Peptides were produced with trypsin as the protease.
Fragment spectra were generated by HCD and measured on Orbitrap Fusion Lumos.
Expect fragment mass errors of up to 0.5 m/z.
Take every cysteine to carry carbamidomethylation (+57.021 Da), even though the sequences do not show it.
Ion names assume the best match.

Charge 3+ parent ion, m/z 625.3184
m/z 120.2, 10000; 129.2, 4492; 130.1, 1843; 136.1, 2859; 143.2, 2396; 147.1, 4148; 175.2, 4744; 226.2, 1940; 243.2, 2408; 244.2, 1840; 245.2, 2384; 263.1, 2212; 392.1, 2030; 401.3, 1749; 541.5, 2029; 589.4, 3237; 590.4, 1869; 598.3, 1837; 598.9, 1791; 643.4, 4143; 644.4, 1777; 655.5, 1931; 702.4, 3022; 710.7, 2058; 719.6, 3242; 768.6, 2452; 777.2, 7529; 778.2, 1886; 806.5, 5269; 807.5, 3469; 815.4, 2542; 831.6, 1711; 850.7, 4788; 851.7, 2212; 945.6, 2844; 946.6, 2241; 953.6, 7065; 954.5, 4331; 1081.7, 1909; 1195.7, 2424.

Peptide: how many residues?
15 residues.

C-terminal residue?
Residue: arginine (R).

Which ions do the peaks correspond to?
401.3 [y3]; 643.4 [y5]; 806.5 [y6]; 953.6 [y7]; 1081.7 [y8]; 541.5 [y8++]; 1195.7 [y9]; 598.3 [y9++]; 719.6 [y11++]; 777.2 [y12++]; 147.1 [a2]; 175.2 [y1 or b2]; 850.7 [y13++ or b14++]; 120.2 [Imm-F]; 136.1 [Imm-Y]; 644.4 [y5 iso1]; 807.5 [y6 iso1]; 954.5 [y7 iso1]

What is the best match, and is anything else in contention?
SSFDEINKFYNQILR (confidence 0.99)